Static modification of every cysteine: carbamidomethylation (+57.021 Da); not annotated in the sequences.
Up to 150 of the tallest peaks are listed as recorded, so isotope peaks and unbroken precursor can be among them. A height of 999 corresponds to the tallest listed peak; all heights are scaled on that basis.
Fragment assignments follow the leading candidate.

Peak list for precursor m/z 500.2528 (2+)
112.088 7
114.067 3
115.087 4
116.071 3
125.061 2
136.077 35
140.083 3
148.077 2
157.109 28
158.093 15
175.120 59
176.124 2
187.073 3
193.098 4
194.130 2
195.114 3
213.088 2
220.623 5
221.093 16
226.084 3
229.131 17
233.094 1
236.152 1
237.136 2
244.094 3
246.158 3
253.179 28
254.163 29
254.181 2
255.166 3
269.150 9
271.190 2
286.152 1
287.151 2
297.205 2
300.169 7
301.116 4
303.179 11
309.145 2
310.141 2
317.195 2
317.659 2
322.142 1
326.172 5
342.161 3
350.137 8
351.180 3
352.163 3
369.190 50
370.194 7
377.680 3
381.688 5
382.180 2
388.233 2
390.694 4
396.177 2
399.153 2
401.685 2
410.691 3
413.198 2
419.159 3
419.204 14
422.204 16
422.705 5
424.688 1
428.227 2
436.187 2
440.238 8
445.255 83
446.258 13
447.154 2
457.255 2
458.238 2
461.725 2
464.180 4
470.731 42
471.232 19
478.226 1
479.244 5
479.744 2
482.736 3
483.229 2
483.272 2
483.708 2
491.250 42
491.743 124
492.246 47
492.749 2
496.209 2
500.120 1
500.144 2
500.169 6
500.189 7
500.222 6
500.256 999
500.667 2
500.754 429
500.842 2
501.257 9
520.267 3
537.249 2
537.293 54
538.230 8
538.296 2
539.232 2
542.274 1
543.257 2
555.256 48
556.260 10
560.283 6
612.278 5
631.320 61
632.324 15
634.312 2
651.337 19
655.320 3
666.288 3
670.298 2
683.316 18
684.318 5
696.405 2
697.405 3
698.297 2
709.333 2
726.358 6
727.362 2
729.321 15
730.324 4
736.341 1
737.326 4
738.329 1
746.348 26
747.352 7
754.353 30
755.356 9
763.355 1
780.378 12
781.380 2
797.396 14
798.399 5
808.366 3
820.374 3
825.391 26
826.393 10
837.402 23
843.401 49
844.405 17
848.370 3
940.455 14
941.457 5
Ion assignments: R-NH3 immonium 112.088 | y1-H2O 157.109 | y1-NH3 158.093 | y1 175.120 | y1 isotope 176.124 | DA internal 187.073 | PD internal 213.088 | y2-NH3 229.131 | b2-H2O 236.152 | b2-NH3 237.136 | ADG internal 244.094 | y2 246.158 | b2 254.163 | b2 isotope 255.166 | y3-NH3 300.169 | y3 317.195 | b7++ 342.161 | b3-H2O 351.180 | b3-NH3 352.163 | b3 369.190 | b3 isotope 370.194 | b8++ 377.680 | y4 388.233 | PDAD internal 399.153 | b9++ 413.198 | y9++ 422.204 | y9++ isotope 422.705 | y5-NH3 428.227 | y5 445.255 | y5 isotope 446.258 | precursor-H2O++ 491.250 | precursor-NH3++ 491.743 | precursor-NH3++ isotope 492.246 | precursor-NH3++ 2nd isotope 492.749 | precursor++ 500.256 | precursor++ isotope 500.754 | precursor++ 2nd isotope 501.257 | b5-H2O 537.249 | b5-NH3 538.230 | b5-NH3 isotope 539.232 | y6-H2O 542.274 | y6-NH3 543.257 | b5 555.256 | b5 isotope 556.260 | y6 560.283 | b6 612.278 | y7 631.320 | y7 isotope 632.324 | a7 655.320 | b7-NH3 666.288 | b7 683.316 | b7 isotope 684.318 | a8 726.358 | a8 isotope 727.362 | y8-NH3 729.321 | y8-NH3 isotope 730.324 | b8-H2O 736.341 | b8-NH3 737.326 | b8-NH3 isotope 738.329 | y8 746.348 | y8 isotope 747.352 | b8 754.353 | b8 isotope 755.356 | a9 797.396 | a9 isotope 798.399 | b9-NH3 808.366 | b9 825.391 | b9 isotope 826.393 | y9 843.401 | y9 isotope 844.405
Likeliest peptide: RPDADGAAAR
Probability correct: 0.99
Modified residues: none
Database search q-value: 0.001
Protein: Translation initiation factor IF-2 (infB, Q2KDZ5)
Position in protein: 225-234
Precursor neutral mass: 998.491 Da
Order not shown by the fragments: none

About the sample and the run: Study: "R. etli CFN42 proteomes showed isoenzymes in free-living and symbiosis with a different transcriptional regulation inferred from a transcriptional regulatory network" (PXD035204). Species of origin: Rhizobium etli CFN 42. Sample details: strain: CFN42; material: free-living cells; setting: free-living culture; time: 6 h growth; medium: minimal medium with ammonium chloride and succinate. Proteins were cut into peptides with trypsin. Fragmentation by HCD; spectra measured on LTQ.